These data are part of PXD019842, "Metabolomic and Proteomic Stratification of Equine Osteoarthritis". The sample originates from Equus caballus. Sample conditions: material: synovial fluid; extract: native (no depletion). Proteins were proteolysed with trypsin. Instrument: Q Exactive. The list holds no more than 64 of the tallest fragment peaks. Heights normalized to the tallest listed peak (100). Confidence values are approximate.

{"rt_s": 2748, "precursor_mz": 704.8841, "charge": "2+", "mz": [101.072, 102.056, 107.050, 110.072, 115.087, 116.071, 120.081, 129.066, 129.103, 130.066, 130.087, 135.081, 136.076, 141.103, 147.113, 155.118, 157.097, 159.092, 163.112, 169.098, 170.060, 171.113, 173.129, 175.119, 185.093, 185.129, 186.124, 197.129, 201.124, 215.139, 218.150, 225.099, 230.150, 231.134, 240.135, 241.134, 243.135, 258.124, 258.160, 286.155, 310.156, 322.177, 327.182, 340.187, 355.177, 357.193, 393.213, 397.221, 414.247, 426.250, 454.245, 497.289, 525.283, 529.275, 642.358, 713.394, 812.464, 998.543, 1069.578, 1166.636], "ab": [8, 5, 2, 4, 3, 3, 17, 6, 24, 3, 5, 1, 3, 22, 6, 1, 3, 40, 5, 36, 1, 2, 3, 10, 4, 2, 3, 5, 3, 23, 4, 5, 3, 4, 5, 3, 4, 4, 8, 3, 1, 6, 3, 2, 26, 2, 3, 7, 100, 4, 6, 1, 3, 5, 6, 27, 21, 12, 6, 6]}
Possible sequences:
#1 EIPAWVALDPAAR 0.99
Modified residues: none; Formula: C65H101N17O18; Mass error: +1.8 ppm; Share of listed intensity explained: 74%; Bonds covered: 9 of 12; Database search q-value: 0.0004; From protein: Zinc-alpha-2-glycoprotein (AZGP1, A0A3Q2I8Y6); Organism: Equus caballus; Measured neutral mass: 1407.754 Da; Residues whose order the peaks leave open: E1-I2, P10-A12
Matched peaks: y(4) = 414.247; immonium W = 159.092; internal PA = 169.098; y(7) = 713.394; internal PAW = 355.177; a(2) = 215.139; internal PA-CO = 141.103; y(8) = 812.464; y(9) = 998.543; y(1) = 175.119; internal WV-CO = 258.160; y(4)-NH3 = 397.221; y(6) = 642.358; internal PAWV = 454.245; y(11) = 1166.636; b(3)-H2O = 322.177; y(10) = 1069.578; a(1) = 102.056; internal PAA = 240.135; y(5) = 529.275; b(2) = 243.135; internal AW = 258.124; internal WV = 286.155; internal PAWVA = 525.283; b(4)-H2O = 393.213; internal VA = 171.113; internal AWV = 357.193; internal AL = 185.129; b(3) = 340.187